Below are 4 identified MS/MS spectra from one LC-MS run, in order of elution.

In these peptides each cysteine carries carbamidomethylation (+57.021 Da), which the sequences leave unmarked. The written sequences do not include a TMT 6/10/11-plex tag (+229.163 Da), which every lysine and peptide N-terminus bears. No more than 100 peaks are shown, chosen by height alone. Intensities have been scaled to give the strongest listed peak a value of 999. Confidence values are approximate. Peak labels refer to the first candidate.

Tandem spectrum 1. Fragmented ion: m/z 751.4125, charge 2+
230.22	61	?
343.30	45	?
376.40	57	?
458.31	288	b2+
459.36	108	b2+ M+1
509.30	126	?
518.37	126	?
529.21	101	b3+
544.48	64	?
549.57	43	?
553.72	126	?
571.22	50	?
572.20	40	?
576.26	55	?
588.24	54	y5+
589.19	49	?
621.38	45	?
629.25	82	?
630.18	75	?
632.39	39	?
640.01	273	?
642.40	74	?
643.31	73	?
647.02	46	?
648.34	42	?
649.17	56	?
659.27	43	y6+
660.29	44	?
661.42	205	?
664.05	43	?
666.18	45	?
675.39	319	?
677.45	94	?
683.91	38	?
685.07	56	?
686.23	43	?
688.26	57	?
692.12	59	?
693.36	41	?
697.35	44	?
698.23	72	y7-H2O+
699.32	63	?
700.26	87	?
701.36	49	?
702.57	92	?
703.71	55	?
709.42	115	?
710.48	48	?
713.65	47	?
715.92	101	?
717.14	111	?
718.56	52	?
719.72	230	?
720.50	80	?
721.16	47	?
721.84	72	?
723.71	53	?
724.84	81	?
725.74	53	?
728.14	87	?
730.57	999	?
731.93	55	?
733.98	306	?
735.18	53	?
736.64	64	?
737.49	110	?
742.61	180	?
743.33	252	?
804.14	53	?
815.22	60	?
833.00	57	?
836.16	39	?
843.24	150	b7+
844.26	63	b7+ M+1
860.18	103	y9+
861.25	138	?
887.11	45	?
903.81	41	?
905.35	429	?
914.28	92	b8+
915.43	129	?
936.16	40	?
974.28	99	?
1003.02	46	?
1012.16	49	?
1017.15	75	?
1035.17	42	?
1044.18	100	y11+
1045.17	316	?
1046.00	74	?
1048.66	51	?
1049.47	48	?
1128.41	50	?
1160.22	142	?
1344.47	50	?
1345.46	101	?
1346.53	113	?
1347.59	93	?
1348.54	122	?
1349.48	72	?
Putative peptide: IDALGSGAPTSQR
Assignment confidence: high
Formula: C60[13C]4H109N18[15N]O22
Order not fixed by the main ion series: I1-D2, G5-G7, P9-R13

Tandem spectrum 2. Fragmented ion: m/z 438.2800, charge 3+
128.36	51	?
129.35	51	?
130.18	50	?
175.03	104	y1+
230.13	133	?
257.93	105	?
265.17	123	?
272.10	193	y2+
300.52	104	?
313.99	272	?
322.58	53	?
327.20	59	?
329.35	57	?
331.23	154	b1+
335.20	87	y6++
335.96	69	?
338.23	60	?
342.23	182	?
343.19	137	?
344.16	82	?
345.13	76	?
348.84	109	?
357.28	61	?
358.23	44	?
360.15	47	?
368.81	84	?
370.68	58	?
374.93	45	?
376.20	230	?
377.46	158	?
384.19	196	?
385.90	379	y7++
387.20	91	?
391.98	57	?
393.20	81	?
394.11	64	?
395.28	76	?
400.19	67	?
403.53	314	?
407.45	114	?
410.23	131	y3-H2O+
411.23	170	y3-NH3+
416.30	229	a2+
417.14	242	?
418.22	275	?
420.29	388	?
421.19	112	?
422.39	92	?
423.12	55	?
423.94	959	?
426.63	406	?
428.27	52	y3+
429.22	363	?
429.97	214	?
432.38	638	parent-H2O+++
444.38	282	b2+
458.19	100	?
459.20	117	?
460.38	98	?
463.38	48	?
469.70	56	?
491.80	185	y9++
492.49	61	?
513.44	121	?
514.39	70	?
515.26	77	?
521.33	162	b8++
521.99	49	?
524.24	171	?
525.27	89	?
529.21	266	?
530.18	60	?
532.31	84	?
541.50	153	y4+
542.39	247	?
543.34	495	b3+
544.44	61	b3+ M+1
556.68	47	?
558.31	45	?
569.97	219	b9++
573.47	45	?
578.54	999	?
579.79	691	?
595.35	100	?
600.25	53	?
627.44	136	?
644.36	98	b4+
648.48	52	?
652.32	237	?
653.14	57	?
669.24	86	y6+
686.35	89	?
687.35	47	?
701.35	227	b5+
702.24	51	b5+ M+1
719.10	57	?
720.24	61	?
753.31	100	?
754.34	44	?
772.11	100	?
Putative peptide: TLVTGALRPR
Assignment confidence: very high
Formula: C55[13C]4H106N17[15N]O15
Order not fixed by the main ion series: none

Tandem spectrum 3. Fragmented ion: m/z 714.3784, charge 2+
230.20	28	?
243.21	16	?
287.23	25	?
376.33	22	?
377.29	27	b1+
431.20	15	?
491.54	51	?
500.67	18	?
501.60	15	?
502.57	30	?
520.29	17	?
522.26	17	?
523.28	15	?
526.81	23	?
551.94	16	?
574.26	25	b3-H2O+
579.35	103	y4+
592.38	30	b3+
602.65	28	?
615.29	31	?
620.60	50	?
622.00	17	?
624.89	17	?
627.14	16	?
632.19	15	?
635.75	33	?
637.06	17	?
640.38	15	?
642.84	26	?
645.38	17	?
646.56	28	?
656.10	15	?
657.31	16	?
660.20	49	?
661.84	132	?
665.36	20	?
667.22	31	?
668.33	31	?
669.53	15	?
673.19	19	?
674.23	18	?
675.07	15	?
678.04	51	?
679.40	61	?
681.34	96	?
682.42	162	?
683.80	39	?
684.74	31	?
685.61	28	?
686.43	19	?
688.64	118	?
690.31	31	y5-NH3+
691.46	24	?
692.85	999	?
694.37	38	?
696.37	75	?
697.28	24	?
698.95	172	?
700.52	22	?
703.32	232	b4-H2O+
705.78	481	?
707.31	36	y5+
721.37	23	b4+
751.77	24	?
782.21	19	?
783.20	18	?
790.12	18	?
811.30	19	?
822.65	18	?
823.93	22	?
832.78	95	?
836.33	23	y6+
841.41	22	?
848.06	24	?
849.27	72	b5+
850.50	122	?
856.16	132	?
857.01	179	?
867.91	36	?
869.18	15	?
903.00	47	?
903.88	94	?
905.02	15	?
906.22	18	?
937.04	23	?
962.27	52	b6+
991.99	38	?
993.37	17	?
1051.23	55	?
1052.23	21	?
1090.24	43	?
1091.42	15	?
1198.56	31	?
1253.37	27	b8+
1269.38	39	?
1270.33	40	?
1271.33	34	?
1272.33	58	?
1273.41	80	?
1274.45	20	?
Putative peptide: FNTEQIQYR
Assignment confidence: very high
Formula: C61[13C]4H99N16[15N]O19
Order not fixed by the main ion series: N2-T3, Q7-Y8

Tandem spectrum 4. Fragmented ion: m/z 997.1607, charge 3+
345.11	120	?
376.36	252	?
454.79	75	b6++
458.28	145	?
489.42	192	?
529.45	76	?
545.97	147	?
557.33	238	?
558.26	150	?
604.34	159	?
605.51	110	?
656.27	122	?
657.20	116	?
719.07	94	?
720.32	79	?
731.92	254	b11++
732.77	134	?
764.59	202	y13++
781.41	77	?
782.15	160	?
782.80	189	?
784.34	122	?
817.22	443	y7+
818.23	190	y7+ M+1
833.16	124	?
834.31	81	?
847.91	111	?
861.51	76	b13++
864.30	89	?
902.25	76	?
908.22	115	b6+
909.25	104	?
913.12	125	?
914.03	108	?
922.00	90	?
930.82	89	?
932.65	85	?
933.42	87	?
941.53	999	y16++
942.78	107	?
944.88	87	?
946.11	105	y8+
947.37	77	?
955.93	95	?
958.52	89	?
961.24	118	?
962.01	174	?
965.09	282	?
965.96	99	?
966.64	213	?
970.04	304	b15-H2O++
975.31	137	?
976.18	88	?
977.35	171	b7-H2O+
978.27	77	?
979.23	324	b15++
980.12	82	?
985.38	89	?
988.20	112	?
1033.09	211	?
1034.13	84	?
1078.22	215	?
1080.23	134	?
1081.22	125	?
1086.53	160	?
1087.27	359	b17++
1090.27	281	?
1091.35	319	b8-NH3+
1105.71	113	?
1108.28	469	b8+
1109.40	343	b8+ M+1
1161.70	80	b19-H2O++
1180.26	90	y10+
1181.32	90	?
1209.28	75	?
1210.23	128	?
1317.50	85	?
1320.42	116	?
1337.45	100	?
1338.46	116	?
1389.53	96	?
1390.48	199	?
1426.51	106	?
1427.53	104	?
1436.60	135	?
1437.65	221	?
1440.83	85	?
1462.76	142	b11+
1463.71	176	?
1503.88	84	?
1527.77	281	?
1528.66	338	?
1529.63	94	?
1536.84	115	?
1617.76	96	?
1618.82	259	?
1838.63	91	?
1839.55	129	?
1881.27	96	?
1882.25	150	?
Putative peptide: NHNSLLSLPQEPYSFSEPAQQAM(ox)R
Assignment confidence: high
Formula: C127[13C]4H202N35[15N]O42S
Order not fixed by the main ion series: N1-L6, S7-L8, P9-E11, P12-Y13, P18-R24

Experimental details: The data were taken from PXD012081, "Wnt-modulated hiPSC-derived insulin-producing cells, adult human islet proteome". The sample analysed here came from Homo sapiens. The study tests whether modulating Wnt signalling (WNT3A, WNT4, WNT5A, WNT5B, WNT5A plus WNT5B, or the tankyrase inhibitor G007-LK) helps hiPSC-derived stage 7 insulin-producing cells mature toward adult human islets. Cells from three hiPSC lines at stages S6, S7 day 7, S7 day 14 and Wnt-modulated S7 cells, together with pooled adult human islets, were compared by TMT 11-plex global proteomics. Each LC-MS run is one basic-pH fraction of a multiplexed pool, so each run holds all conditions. Sample details: run type: fraction series; material: hiPSC-derived pancreatic endocrine cells and adult pancreatic islets (mixed in TMT pool); extract: basic pH reversed-phase peptide fraction. The digest was prepared with trypsin. Recorded with CID fragmentation (instrument: Orbitrap Fusion). Fragments were measured at unit resolution, so match them within 0.5 m/z.